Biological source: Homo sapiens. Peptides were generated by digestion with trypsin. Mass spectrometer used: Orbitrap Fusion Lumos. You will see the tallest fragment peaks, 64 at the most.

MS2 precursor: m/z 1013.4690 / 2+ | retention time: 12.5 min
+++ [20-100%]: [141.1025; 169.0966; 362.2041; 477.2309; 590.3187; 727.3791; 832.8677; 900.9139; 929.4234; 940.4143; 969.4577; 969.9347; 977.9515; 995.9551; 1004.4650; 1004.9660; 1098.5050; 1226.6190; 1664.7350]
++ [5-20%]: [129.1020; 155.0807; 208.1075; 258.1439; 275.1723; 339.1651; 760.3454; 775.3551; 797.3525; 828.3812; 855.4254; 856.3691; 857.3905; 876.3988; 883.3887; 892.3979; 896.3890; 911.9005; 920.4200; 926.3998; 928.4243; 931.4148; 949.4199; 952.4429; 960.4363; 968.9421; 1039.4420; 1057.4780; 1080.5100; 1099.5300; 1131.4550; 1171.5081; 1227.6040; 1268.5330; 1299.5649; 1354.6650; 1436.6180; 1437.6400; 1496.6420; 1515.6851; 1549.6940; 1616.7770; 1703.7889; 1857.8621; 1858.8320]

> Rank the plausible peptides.
APGPSTC[+57.0215]Q[+0.9840]KENQHLDSQK, firm

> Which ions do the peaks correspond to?
y2 = 275.1723, y3 = 362.2041, y4 = 477.2309, y5 = 590.3187, y6 = 727.3791, y7 = 855.4254, y8 = 969.4577, y9 = 1098.5050, y10 = 1226.6190, y12 = 1515.6851, y14 = 1703.7889, y15^2 = 900.9139, y16 = 1857.8621, y16^2 = 929.4234, y17^2 = 977.9515, b2 = 169.0966, b9 = 928.4243, b10 = 1057.4780, b11 = 1171.5081, b12 = 1299.5649, b13 = 1436.6180, b14 = 1549.6940, b14^2 = 775.3551, b15 = 1664.7350, b15^2 = 832.8677, b16^2 = 876.3988, b17^2 = 940.4143, y1-H2O = 129.1020, y2-NH3 = 258.1439, y8-NH3 = 952.4429, y9-H2O = 1080.5100, y15-NH3^2 = 892.3979, y16-H2O^2 = 920.4200, y17-H2O^2 = 968.9421, b3-H2O = 208.1075, b10-H2O = 1039.4420, b17-H2O^2 = 931.4148, a2 = 141.1025, prec-H2O^2 = 1004.4650, prec-NH3^2 = 1004.9660, internal PG = 155.0807, internal PGPS = 339.1651

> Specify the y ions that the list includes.
y2, y3, y4, y5, y6, y7, y8, y9, y10, y12, y14, y15, y16 and y17.